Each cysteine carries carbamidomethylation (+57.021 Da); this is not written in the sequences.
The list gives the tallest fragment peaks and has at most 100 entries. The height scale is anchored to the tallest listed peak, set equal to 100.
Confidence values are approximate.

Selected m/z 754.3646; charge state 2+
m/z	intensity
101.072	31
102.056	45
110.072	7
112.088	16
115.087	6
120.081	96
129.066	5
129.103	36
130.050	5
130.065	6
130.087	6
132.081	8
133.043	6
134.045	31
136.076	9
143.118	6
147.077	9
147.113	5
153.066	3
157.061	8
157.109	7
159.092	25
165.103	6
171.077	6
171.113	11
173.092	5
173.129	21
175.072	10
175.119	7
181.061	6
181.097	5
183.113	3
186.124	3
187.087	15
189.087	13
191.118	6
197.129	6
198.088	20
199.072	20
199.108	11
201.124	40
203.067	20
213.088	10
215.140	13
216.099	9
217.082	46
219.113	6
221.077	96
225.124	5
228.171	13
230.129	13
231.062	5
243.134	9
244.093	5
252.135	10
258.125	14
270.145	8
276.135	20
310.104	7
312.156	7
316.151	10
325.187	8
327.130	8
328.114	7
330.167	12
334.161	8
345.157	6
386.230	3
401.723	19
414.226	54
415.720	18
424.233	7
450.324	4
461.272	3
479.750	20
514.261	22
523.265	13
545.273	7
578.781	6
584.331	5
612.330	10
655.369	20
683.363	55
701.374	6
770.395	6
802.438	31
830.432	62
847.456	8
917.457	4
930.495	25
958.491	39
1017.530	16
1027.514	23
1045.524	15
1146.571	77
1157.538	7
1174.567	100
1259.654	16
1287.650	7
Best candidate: AWRPTAFQSELSD (almost certain)
Elemental formula: C67H98N18O22
Theoretical neutral mass: 1506.7103 Da
Explained intensity: 81%
Cleavages seen: 10 of 12
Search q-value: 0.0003
Protein match: Alpha-1-B glycoprotein (A1BG, F6VJR6)
Location: 485-497
Cleavage: one end was not made by the enzyme
Order not fixed by the main ion series: A1-W2, P4-T5
Assignments: 101.072 -> Q immonium, 102.056 -> E immonium, 112.088 -> R-NH3 immonium, 120.081 -> F immonium, 134.045 -> y(1), 159.092 -> W immonium, 171.113 -> PT-CO internal, 173.092 -> TA internal, 173.129 -> LS-CO internal, 181.097 -> PT-H2O internal, 183.113 -> LS-H2O internal, 189.087 -> SE-CO internal, 191.118 -> AF-CO internal, 198.088 -> QS-H2O internal, 199.072 -> SE-H2O internal, 199.108 -> PT internal, 201.124 -> LS internal, 203.067 -> y(2)-H2O, 215.140 -> EL-CO internal, 216.099 -> QS internal, 217.082 -> SE internal, 219.113 -> AF internal, 221.077 -> y(2), 225.124 -> EL-H2O internal, 230.129 -> a(2), 243.134 -> EL internal, 252.135 -> PTA-H2O internal, 258.125 -> b(2), 270.145 -> PTA internal, 276.135 -> FQ internal, 312.156 -> SEL-H2O internal, 316.151 -> y(3)-H2O, 330.167 -> SEL internal, 334.161 -> y(3), 386.230 -> a(3), 414.226 -> b(3), 415.720 -> b(7)(2+), 479.750 -> b(8)(2+), 514.261 -> b(9)-H2O(2+), 523.265 -> b(9)(2+), 545.273 -> PTAFQ internal, 578.781 -> b(10)-H2O(2+), 584.331 -> a(5), 612.330 -> b(5), 655.369 -> a(6), 683.363 -> b(6), 802.438 -> a(7), 830.432 -> b(7), 930.495 -> a(8), 958.491 -> b(8), 1017.530 -> a(9), 1027.514 -> b(9)-H2O, 1045.524 -> b(9), 1146.571 -> a(10), 1157.538 -> b(10)-NH3, 1174.567 -> b(10), 1259.654 -> a(11), 1287.650 -> b(11)

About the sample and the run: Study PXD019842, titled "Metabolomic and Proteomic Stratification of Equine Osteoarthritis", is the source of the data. Organism: Equus caballus. Recorded for this sample: material: synovial fluid; extract: native (no depletion). Enzyme: trypsin. The instrument in this experiment was Q Exactive.